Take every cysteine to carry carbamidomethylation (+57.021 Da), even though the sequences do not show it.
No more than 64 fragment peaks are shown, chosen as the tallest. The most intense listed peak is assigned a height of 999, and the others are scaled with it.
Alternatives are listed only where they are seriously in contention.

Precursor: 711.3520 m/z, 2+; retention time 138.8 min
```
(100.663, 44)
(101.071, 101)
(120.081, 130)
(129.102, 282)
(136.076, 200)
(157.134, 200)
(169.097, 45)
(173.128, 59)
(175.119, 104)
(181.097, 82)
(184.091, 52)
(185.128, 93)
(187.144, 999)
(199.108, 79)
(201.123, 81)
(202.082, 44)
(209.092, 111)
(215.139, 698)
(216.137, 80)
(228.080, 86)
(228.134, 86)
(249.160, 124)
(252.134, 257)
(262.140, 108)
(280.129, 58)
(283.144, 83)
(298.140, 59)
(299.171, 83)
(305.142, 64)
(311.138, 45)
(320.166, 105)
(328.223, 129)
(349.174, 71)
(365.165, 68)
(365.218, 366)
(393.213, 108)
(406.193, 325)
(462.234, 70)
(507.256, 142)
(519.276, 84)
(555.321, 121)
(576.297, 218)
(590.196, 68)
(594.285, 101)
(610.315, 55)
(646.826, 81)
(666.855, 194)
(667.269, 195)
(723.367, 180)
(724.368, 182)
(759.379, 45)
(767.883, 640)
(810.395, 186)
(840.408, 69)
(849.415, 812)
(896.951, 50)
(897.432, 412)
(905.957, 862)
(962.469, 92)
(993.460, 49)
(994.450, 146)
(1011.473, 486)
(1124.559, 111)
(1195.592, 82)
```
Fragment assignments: 262.140 [y2 +KD], 349.174 [y3 +S], 406.193 [y4 +G], 519.276 [y5 +L], 576.297 [y6 +G], 723.367 [y7 +F], 810.395 [y8 +S], 897.432 [y9 +S], 1011.473 [y10 +N], 1124.559 [y11 +L], 1195.592 [y12 +A], 646.826 [y13++ +P], 298.140 [b3 +EPA], 993.460 [y10-H2O], 994.450 [y10-NH3], 209.092 [b2-H2O], 280.129 [b3-H2O], 393.213 [b4-H2O], 507.256 [b5-H2O], 594.285 [b6-H2O], 199.108 [a2], 228.134 [int GLG], 299.171 [int ALN], 120.081 [immonium F]
What it could be:
- EPALNSSFGLGSKD | near certain, 99%
Elemental formula: C61H96N16O23
Theoretical neutral mass: 1420.6834 Da
Mass error: +4.2 ppm
Cleavages seen: 12 of 13
Residues whose order the peaks leave open: K13-D14

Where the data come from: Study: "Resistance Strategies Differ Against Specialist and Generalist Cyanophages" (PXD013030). The sample: organism: Synechococcus; treatment: cyanophage infection. Cleaved with trypsin. Fragmentation by HCD; spectra measured on Q Exactive.